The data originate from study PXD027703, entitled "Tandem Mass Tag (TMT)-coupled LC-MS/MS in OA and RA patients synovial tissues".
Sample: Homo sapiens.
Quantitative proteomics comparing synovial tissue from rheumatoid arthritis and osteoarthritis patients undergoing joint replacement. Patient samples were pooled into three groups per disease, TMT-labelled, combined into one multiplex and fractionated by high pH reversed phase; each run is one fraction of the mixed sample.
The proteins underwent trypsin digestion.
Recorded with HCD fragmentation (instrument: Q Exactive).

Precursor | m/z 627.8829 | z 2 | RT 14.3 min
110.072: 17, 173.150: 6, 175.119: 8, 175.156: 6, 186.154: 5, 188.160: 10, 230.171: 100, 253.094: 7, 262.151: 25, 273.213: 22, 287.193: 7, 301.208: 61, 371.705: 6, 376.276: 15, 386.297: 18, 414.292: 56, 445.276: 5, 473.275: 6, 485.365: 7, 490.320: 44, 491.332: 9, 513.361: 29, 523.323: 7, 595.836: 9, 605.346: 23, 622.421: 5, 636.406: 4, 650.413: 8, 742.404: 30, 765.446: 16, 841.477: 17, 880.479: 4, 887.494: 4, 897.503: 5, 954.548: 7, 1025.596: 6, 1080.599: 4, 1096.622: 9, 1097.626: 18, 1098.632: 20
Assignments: {"376.276": "y1", "490.320": "y2", "605.346": "y3", "742.404": "y4", "371.705": "y4(2+)", "841.477": "y5", "301.208": "b1", "414.292": "b2", "513.361": "b3", "650.413": "b4", "765.446": "b5", "273.213": "a1", "386.297": "a2", "485.365": "a3", "622.421": "a4", "253.094": "int(HD)", "110.072": "H immonium", "230.171": "cleaved tag"}
Putative peptide: [+229.1629]-AIVHDNK[+229.1629] (very high, 99%)
PTMs: a TMT 6/10/11-plex tag on the N-terminus and a TMT 6/10/11-plex tag on K7
Monoisotopic mass: 1253.7498 Da
Explained intensity: 72%
Bond coverage: 6 of 6
Species: Homo sapiens
Order not fixed by the main ion series: none